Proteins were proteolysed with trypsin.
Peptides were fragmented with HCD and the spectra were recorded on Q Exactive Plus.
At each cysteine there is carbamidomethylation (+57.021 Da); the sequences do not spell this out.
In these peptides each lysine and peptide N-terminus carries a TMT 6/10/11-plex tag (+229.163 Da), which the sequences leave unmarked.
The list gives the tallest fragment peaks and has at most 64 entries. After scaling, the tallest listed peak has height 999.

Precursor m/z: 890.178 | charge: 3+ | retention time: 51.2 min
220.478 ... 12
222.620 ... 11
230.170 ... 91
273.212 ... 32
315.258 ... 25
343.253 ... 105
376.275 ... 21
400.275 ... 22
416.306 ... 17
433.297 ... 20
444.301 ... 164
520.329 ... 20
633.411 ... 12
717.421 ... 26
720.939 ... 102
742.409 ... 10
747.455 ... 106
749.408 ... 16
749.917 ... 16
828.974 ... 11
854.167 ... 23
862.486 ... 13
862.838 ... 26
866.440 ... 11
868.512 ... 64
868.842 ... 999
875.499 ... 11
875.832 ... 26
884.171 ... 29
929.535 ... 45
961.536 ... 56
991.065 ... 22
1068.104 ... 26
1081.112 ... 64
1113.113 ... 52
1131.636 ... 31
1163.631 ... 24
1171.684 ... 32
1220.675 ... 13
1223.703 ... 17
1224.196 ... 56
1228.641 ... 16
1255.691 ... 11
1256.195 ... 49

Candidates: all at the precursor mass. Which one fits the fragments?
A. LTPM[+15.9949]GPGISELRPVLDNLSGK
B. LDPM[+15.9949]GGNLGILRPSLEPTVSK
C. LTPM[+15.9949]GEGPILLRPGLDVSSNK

LTPM[+15.9949]GPGISELRPVLDNLSGK, candidate A. Count of matched b and y ions: 16 for A, 3 for B and 6 for C.

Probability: 99%
Fragment assignments: 230.170 tag ion | 315.258 a1 | 343.253 b1 | 376.275 y1 | 416.306 a2 | 433.297 y2 | 444.301 b2 | 520.329 y3 | 633.411 y4 | 720.939 y11^2 | 742.409 y19^3 | 747.455 y5 | 828.974 y13^2 | 862.486 y6 | 868.842 prec-CH4SO^3 | 884.171 prec-H2O^3 | 961.536 b16^2 | 991.065 y17^2 | 1081.112 y19-CH4SO^2 | 1113.113 y19^2 | 1131.636 y20-CH4SO^2 | 1163.631 y20^2 | 1171.684 y9 | 1228.641 b10